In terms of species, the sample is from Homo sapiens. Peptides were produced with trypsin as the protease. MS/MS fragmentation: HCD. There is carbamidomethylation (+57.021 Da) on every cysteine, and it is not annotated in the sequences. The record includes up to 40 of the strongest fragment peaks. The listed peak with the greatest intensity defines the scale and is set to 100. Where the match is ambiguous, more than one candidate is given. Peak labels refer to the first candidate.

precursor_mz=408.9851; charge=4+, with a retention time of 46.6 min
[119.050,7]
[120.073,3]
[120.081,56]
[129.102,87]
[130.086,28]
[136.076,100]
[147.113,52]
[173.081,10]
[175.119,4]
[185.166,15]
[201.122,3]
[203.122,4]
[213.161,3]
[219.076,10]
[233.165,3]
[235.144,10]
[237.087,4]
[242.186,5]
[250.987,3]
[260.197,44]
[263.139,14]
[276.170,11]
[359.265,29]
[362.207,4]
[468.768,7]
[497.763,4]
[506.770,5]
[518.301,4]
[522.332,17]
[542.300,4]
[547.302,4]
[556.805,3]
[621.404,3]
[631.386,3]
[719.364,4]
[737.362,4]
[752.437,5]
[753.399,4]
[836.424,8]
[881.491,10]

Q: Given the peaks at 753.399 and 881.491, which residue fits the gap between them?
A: They sit 128.092 apart, and that matches lysine (K) (residue mass 128.095).

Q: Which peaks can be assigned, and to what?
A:
- 147.113: y1 +K
- 260.197: y2 +I
- 359.265: y3 +V
- 522.332: y4 +Y
- 621.404: y5 +V
- 752.437: y6 +M
- 276.170: b2 +FK
- 753.399: b6
- 881.491: b7 +K
- 506.770: b8++ +M
- 129.102: y1-H2O
- 130.086: y1-NH3
- 242.186: y2-H2O
- 556.805: y9-H2O++
- 497.763: b8-H2O++
- 547.302: b9-H2O++
- 185.166: VI-CO internal
- 213.161: VI internal
- 235.144: VY-CO internal
- 263.139: VY internal
- 362.207: VYV internal
- 120.081: Imm-F
- 136.076: Imm-Y

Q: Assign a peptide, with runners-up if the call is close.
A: FKLNSYKMVYVIK
ID confidence: 0.99
Other contenders: none

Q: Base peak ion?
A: The ion at m/z 136.076 is Imm-Y, corresponding to the immonium ion of tyrosine.